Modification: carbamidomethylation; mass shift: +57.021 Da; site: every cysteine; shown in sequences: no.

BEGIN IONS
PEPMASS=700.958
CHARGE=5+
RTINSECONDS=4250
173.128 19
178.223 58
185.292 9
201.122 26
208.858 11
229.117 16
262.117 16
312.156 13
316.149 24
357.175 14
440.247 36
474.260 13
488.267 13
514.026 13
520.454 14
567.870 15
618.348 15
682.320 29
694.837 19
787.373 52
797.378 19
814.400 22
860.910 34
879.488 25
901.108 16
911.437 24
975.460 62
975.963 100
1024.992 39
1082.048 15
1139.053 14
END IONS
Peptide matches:
1. AGIDPVFNPLSLDIVGATFWETYDPKGRHER (probable, 90%)
Modified residues: none | Chemical formula: C160H238N42O47 | Intensity explained: 70% | Bond coverage: 9 of 30 | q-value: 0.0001 | Species: Mycolicibacterium smegmatis | Measured neutral mass: 3499.754 Da | Residues whose order the peaks leave open: A1-D4, P5-N8, P9-L12, D13-I14, G16-A17, W20-D24, P25-R31
Annotation: {"879.488": "y7", "440.247": "y7²⁺", "787.373": "y12²⁺", "860.910": "y13²⁺", "911.437": "y14²⁺", "975.460": "y16²⁺", "1024.992": "y17²⁺", "1139.053": "y19²⁺", "357.175": "b4", "814.400": "b8", "797.378": "b8-NH3", "173.128": "int LS-CO", "201.122": "int LS", "229.117": "int ID", "262.117": "int FN", "312.156": "int DPV", "316.149": "int SLD", "975.963": "y16²⁺+i"}

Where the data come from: This one is from Mycolicibacterium smegmatis. Proteins were proteolysed with trypsin. Instrument and fragmentation method: Orbitrap Fusion Lumos, HCD.